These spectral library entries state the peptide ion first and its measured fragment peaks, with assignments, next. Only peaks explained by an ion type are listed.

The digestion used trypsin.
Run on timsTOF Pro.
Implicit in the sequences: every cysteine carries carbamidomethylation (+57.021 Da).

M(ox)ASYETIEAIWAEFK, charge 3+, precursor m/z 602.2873
219.08 31 b2
294.18 43 y2
306.11 60 b3
387.16 33 WAE internal
405.22 50 y3-H2O
424.23 25 y7-NH3^2
494.26 78 y4
635.27 34 b6-CH4SO
680.34 41 y5
699.26 41 b6
793.42 100 y6
794.34 30 b7-H2O
Estimated confidence: 99%